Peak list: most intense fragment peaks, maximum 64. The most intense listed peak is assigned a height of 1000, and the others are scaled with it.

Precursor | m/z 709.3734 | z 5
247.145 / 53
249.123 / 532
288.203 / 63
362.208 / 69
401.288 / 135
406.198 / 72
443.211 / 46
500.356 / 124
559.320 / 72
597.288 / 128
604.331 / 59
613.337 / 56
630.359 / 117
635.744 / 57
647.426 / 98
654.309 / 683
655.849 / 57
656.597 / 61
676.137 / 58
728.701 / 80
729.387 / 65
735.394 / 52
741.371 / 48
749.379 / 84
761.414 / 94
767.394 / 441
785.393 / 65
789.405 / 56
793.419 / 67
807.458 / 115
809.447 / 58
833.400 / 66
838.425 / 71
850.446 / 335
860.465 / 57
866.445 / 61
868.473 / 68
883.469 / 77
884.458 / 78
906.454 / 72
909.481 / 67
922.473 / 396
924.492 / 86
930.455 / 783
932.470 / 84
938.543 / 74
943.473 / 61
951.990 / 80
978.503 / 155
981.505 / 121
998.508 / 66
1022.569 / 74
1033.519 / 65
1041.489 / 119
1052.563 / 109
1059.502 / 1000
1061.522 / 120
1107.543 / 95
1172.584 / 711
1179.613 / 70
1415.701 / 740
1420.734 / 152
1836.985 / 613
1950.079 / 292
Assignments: 1836.99 = b18, 922.47 = y7, 1950.08 = b19, 401.29 = y3, 500.36 = y4, 807.46 = y6, 647.43 = y5, 883.47 = b17++, 998.51 = b9, 1033.52 = y8-NH3, 288.20 = y2, 443.21 = b8++
Suggested sequence: AASHPHHFLSVTKPGVVAIVGTDGNQDC(cam)FVILR (90%)
PTMs: carbamidomethylation on C28; Molecular formula: C158H248N46O45S; Calculated monoisotopic mass: 3541.8252 Da; Error: +1.5 ppm; Backbone bonds with an ion: 11 of 32; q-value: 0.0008; Protein match: Phospho-2-dehydro-3-deoxyheptonate aldolase, phenylalanine-inhibited (ARO3, P34725); Location: 207-239; Taxon: Candida albicans; Observed mass: 3541.831 Da; Order not shown by the fragments: A1-F8, S10-V17, V20-Q26, L32-R33

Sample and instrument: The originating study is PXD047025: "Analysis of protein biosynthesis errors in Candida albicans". Organism: Candida albicans. The study develops mass spectrometry and bioinformatics pipelines to detect low-level amino acid misincorporation across the Candida albicans proteome. It compares a wild-type strain with an engineered strain that misincorporates leucine at high levels at CUG codons. Each lysate was split into 8 gel fractions, and the fractions were reinjected using exclusion lists. Recorded for this sample: strain: T0; genotype: wild type; material: cells; medium: YPD; time: exponential phase (OD 1.0-1.5). Digestion of the proteins employed trypsin. Acquisition instrument: Q Exactive.